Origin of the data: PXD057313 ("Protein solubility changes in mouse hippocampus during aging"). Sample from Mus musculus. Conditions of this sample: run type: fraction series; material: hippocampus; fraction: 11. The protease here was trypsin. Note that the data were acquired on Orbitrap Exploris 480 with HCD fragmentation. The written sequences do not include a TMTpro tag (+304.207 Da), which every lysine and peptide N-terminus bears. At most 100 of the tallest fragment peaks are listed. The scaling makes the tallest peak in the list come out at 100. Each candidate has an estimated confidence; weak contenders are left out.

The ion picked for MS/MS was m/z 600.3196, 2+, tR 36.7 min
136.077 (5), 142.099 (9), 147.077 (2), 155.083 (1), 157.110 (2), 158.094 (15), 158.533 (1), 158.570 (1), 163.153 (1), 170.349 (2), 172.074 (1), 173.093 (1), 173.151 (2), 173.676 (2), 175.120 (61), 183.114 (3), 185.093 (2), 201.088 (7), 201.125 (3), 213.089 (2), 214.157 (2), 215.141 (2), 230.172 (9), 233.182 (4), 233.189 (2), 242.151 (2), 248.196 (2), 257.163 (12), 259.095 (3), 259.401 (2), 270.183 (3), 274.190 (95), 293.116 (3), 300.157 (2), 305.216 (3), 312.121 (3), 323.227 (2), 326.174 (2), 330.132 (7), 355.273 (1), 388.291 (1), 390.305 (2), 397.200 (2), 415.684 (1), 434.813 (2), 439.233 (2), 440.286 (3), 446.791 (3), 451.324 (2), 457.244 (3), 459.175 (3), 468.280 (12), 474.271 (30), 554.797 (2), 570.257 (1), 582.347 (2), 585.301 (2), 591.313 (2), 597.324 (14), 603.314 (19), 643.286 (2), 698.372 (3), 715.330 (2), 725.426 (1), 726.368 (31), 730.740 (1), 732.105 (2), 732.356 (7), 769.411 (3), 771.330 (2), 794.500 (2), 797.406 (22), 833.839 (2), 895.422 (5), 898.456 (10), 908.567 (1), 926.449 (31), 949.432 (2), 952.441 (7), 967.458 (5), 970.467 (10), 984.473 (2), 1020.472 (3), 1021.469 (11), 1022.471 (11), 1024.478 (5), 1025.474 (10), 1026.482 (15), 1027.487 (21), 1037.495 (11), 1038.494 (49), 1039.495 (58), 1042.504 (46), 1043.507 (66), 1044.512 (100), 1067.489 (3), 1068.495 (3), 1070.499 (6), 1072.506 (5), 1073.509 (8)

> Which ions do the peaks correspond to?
{"Imm-Y": 136.077, "y1-H2O": 157.110, "y1-NH3": 158.094, "y1": 175.120, "y2-NH3": 257.163, "y2": 274.190, "internal AEV": 300.157, "cleaved tag": 305.216, "internal EEA-H2O": 312.121, "internal EEA": 330.132, "a1": 440.286, "y4-NH3": 457.244, "internal EEAE": 459.175, "b1": 468.280, "y4": 474.271, "y5-H2O": 585.301, "precursor-H2O^2": 591.313, "b2": 597.324, "y5": 603.314, "a3": 698.372, "y6-NH3": 715.330, "b3": 726.368, "y6": 732.356, "a4": 769.411, "b4": 797.406, "a5": 898.456, "b5": 926.449}

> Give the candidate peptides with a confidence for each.
YEEAEVR
Confidence: 98%

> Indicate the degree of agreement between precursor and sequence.
The computed m/z is 600.3150; the error is therefore +7.7 ppm.

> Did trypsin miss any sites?
No, none.